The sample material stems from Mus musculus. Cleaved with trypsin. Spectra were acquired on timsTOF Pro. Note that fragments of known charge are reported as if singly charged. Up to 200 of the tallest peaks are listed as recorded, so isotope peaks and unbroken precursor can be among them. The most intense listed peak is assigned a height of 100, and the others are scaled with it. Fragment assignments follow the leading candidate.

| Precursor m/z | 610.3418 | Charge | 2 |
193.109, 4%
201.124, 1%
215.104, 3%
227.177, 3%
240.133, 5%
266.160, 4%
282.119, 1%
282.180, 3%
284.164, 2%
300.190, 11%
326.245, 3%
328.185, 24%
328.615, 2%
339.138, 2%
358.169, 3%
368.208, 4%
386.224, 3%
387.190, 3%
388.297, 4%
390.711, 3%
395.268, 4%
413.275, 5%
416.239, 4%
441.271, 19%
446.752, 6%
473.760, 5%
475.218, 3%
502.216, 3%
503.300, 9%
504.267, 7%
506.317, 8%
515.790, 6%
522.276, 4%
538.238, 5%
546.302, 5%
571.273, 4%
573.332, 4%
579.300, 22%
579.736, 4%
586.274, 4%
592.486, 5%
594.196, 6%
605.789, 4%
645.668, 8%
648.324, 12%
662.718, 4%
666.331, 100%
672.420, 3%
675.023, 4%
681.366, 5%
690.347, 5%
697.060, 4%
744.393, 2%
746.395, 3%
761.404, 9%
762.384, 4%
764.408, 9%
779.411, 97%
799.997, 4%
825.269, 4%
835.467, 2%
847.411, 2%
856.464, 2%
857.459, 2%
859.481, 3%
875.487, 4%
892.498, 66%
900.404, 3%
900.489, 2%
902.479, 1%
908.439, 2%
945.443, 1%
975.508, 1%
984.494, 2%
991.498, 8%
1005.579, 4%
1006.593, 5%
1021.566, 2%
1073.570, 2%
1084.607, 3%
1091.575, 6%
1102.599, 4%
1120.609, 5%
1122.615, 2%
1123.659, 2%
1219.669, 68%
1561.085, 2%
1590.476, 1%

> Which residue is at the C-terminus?
The residue is lysine (K).

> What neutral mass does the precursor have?
1218.669 Da, which is the difference m/z − 1.00728 multiplied by 2.

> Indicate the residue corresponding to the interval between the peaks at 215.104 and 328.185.
A difference of 113.081 is observed; it matches leucine or isoleucine (L/I), residue mass 113.084.

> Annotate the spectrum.
ion	m/z
y_4	522.276
y_5	579.300
y_6	666.331
y_7	779.411
y_8	892.498
y_8²⁺	446.752
y_9	1005.579
y_9²⁺	503.300
y_10	1120.609
b_2	215.104
b_3	328.185
b_4	441.271
b_8	835.467
b_10	1073.570
y_2-H2O	266.160
y_4-H2O	504.267
y_6-H2O	648.324
y_7-H2O	761.404
y_7-NH3	762.384
y_10-H2O	1102.599
a_3	300.190
a_4	413.275
parent	1219.669
internal IS	201.124
internal IL	227.177
internal SGH	282.119

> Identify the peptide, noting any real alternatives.
1) VDILISGHTHK - near certain, 99%

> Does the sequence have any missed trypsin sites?
No missed cleavages.